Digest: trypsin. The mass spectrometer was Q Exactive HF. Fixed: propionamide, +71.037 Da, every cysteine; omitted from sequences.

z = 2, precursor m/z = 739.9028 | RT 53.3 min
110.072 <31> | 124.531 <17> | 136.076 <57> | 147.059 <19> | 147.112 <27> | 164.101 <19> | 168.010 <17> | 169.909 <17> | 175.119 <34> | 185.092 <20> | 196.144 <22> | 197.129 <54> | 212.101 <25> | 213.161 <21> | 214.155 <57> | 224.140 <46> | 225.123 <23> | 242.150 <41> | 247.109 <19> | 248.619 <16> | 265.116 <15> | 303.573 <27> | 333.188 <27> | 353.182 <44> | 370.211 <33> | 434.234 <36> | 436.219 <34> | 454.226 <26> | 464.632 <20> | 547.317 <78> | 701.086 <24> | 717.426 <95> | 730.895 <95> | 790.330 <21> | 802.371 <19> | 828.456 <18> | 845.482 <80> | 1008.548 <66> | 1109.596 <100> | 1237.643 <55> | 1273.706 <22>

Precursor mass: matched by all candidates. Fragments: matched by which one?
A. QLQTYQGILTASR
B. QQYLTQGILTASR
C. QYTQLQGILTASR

A (QLQTYQGILTASR).

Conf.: almost certain, 99%
Labelled peaks:
175.119 y1
333.188 y3
434.234 y4
547.317 y5
717.426 y7
845.482 y8
1008.548 y9
1109.596 y10
1237.643 y11
242.150 b2
370.211 b3
828.456 y8-NH3
224.140 b2-H2O
225.123 b2-NH3
353.182 b3-NH3
454.226 b4-NH3
802.371 b7-NH3
214.155 a2
730.895 parent-H2O²⁺
247.109 int. TY-H2O
265.116 int. TY
136.076 immonium Y